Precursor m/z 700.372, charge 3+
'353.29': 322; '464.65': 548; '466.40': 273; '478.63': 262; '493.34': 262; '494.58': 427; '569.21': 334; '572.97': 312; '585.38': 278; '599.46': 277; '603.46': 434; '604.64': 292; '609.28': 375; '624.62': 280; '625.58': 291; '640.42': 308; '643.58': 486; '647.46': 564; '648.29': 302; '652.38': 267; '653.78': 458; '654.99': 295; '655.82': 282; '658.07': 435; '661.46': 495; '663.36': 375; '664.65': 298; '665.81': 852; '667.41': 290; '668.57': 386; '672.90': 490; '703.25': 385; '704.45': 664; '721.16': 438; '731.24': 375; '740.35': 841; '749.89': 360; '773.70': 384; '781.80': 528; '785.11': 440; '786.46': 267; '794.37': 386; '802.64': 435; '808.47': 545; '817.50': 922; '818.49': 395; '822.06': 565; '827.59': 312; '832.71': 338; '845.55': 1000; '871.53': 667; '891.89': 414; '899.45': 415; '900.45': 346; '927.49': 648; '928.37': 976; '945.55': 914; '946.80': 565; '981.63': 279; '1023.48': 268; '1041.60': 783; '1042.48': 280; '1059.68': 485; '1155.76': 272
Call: ALRDEQGTGILQITHYQR (0.99)
Modifications: none; Chemical formula: C90H147N29O29; Monoisotopic mass: 2098.0919 Da; Share of listed intensity explained: 20%; Cleavage: one end was not made by the enzyme
Assignments: 817.50 = y_6, 945.55 = y_7, 1041.60 = b_10, 871.53 = b_8, 704.45 = y_5, 603.46 = y_4, 818.49 = y_6 13C, 1042.48 = b_10 13C, 585.38 = b_5, 466.40 = y_3

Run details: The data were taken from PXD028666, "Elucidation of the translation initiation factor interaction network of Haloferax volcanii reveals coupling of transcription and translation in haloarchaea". The biological source of the sample is Haloferax volcanii. The protease used was trypsin. The measurements used LTQ Orbitrap Velos as the mass spectrometer and CID for fragmentation. MS2 resolution: low (0.5 m/z tolerance).